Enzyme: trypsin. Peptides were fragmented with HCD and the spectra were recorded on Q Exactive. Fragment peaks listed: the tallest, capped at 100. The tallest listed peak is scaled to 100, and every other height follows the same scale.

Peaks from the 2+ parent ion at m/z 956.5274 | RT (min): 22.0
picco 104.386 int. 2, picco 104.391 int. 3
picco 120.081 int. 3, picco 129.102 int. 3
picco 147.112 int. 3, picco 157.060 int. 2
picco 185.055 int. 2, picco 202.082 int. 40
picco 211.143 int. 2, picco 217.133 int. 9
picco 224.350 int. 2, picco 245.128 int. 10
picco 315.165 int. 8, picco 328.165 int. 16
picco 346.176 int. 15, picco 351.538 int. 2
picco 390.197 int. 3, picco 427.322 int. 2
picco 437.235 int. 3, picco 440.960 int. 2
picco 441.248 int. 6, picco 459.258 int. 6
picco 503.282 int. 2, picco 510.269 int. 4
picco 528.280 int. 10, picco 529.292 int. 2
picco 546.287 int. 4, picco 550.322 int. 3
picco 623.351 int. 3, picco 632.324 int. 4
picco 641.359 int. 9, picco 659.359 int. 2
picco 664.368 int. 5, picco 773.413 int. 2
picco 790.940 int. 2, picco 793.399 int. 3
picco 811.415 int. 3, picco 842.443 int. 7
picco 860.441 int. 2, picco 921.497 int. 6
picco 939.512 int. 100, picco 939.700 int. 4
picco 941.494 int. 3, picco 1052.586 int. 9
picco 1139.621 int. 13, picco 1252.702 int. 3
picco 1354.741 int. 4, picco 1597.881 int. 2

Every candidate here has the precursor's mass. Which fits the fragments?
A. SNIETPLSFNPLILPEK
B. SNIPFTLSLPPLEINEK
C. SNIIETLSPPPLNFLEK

Candidate B: SNIPFTLSLPPLEINEK. Per candidate, the matched b and y ions number 4 for A, 13 for B and 4 for C.

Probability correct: 99%
Assigned peaks:
120.081	imm(F)
129.102	y1-H2O
147.112	y1
185.055	b2-NH3
202.082	b2
211.143	int IP
217.133	int PF-CO
245.128	int PF
315.165	b3
328.165	int PFT-H2O
346.176	int PFT
390.197	y3
437.235	int PPLE
459.258	int IPFT
503.282	y4
546.287	int PFTLS
550.322	int PPLEI
632.324	y5
664.368	int PPLEIN
773.413	b7
790.940	y14-NH3²⁺
842.443	b8-H2O
860.441	b8
921.497	y8-H2O
939.512	y8
1052.586	y9
1139.621	y10
1252.702	y11
1597.881	y14